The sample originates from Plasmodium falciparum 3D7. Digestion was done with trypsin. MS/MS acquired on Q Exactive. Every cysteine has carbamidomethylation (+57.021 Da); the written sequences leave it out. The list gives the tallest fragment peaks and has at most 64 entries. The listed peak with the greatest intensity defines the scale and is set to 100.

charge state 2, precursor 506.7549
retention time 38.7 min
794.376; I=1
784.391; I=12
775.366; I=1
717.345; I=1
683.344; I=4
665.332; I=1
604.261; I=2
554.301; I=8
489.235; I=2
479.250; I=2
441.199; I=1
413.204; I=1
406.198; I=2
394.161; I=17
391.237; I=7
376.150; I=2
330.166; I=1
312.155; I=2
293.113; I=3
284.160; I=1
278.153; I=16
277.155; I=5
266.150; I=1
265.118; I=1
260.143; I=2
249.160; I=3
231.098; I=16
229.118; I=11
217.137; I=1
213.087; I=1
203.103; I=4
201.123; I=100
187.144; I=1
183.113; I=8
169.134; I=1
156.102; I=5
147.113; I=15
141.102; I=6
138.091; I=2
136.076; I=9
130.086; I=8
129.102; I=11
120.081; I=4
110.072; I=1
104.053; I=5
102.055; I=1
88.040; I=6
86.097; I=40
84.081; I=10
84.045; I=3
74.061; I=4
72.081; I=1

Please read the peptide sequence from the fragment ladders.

The neutral mass is 1011.495 Da for the 2+ precursor at m/z 506.7549.

Beginning at water plus a proton (19.018), read the y ions from the C-terminus:
y1 147.113: +128.095 = K
y2 278.153: +131.040 = M
y3 391.237: +113.084 = L/I
y4 554.301: +163.064 = Y
y5 683.344: +129.043 = E
y6 784.391: +101.047 = T
From the final y ion to the full peptide (MH+): 228.11 = maybe D + L/I, or E + V, or M + P; order not shown

b ladder, starting at 1.007 for a proton, read from the N-terminus:
b2 229.118: +228.111 = maybe D + L/I, or E + V, or M + P; order not shown
b3 330.166: +101.048 = T

From these steps alone: [228.111 Da]TEYLMK. L stands for leucine or isoleucine, which have the same mass.

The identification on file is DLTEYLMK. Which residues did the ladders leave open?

228.111 Da is DL, whose residues add up to 228.111.
Whole peptide: calculated 1011.495 Da, measured 1011.495.

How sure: firm, 99%
Annotation: 74.06 imm. T; 84.05 imm. E-H2O; 84.08 imm. K-NH3; 86.10 imm. L/I; 88.04 a1; 102.06 imm. E; 104.05 imm. M; 129.10 y1-H2O; 130.09 y1-NH3; 136.08 imm. Y; 147.11 y1; 201.12 a2; 203.10 int(TE-CO); 213.09 int(TE-H2O); 229.12 b2; 231.10 int(TE); 249.16 int(YL-CO); 260.14 y2-H2O; 265.12 int(EY-CO); 277.16 int(YL); 278.15 y2; 293.11 int(EY); 312.16 b3-H2O; 330.17 b3; 376.15 int(TEY-H2O); 391.24 y3; 394.16 int(TEY); 406.20 int(EYL); 441.20 b4-H2O; 554.30 y4; 604.26 b5-H2O; 665.33 y5-H2O; 683.34 y5; 717.35 b6-H2O; 784.39 y6